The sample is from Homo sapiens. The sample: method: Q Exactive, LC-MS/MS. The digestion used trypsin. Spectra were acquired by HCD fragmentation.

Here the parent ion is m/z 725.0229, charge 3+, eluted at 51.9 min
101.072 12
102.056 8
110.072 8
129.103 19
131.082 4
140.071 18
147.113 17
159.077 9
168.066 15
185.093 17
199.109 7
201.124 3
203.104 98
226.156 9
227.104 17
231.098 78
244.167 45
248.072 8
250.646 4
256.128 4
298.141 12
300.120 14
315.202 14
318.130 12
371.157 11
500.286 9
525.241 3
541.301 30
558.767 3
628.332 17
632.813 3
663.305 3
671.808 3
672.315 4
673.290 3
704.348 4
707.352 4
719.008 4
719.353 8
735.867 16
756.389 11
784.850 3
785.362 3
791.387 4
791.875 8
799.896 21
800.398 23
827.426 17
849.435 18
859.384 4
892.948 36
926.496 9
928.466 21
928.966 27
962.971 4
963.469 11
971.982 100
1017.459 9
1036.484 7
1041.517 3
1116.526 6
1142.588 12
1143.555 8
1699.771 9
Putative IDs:
1) TESASVQGRN[+0.9840]TDVAQSPEAPK (prob. 98%)
PTMs: deamidation on N10
Calculated mass: 2172.0295 Da
Cleavages seen: 17 of 20
Source protein: Ribosome-binding protein 1 (RRBP1, Q9P2E9)
Protein's organism: Homo sapiens
Ions assigned:
101.072 imm Q
102.056 imm E
129.103 y1-18
131.082 int(SA-28)
147.113 y1
159.077 int(SA)
185.093 int(SP)
199.109 int(PE-28)
203.104 a2
226.156 y2-18
227.104 int(PE)
231.098 b2
244.167 y2
298.141 int(PEA)
300.120 b3-18
315.202 y3
318.130 b3
371.157 b4-18
541.301 y5
628.332 y6
707.352 y13^2+
719.008 prec-18^3+
719.353 prec-17^3+
735.867 y14^2+
756.389 y7
791.387 y15-17^2+
799.896 y15^2+
800.398 y15^2+ iso1
827.426 y8
849.435 y16^2+
892.948 y17^2+
926.496 y9
928.466 y18^2+
928.966 y18^2+ iso1
962.971 y19-18^2+
963.469 y19-17^2+
971.982 y19^2+
1041.517 y10
1142.588 y11